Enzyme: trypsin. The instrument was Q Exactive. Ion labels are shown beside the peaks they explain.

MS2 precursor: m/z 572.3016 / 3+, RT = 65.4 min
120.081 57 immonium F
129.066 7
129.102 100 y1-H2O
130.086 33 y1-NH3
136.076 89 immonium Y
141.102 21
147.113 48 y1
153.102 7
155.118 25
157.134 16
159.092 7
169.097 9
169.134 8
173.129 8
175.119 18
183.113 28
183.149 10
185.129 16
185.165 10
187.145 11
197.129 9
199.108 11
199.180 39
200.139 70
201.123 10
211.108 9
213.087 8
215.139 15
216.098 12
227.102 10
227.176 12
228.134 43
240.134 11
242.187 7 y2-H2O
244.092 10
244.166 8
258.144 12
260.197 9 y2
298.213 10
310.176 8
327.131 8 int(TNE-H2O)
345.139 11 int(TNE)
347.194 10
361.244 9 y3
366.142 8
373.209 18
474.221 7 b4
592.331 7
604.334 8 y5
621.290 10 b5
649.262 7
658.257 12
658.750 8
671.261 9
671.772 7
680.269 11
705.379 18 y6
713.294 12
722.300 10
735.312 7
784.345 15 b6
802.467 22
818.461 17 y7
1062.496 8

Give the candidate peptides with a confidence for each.
1. KTEDFYILTNETLK [near certain]

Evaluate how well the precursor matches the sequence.
m/z calculated: 572.3014. Resulting error: +0.3 ppm.

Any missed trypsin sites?
Count: 1. Location: after K1.